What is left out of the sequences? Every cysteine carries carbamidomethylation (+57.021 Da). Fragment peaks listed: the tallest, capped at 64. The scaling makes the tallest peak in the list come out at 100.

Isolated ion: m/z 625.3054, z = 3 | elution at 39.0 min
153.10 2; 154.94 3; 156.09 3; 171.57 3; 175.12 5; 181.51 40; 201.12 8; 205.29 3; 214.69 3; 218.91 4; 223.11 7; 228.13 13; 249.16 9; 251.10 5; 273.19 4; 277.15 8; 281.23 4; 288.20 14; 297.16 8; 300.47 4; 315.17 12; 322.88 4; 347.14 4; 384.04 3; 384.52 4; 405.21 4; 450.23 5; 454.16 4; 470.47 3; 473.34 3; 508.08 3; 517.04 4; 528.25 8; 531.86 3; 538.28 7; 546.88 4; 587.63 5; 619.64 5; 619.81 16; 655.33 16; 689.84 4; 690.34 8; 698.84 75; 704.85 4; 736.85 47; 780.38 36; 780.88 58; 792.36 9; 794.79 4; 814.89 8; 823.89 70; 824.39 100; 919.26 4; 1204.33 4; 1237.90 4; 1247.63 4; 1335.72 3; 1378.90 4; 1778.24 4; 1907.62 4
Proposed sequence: GGISYSAYSDTQRAELR, almost certain
Mods: none
Elemental formula: C79H124N24O29
Calculated mass: 1872.8966 Da
Backbone bonds with an ion: 8 of 16
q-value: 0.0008
Source protein: Kinesin-like protein (CHLRE_10g427750v5, A0A2K3D9M1)
Residues: 376-392
Organism: Chlamydomonas reinhardtii
Precursor neutral mass: 1872.894 Da
Identified fragments: 824.39 [y14^2 isotope]; 698.84 [y12^2]; 823.89 [y14^2]; 780.88 [y13^2 isotope]; 780.38 [y13^2]; 655.33 [y11^2]; 619.81 [y10^2]; 288.20 [y2]; 228.13 [b3]; 315.17 [b4]; 814.89 [y14-H2O^2]; 297.16 [b4-H2O]; 201.12 [internal IS]; 223.11 [internal SY-CO]; 538.28 [y9^2]; 251.10 [internal SY]; 175.12 [y1]; 689.84 [y12-H2O^2]

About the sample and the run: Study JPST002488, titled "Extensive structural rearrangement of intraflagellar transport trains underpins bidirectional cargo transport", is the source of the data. The material is from Chlamydomonas reinhardtii. Recorded for this sample: strain: CC-4422 (dhc1b-3, mt+); genotype: dhc1b-3 temperature-sensitive dynein-2 heavy chain mutant; material: cilia; treatment: 34 °C for 10 hours, in situ DSSO cross-linking; medium: Tris-acetate-phosphate (TAP); extract: DSSO cross-linked peptides, size exclusion chromatography fraction; fraction: SEC B12. enzyme=trypsin. The mass spectrometer was Orbitrap Eclipse.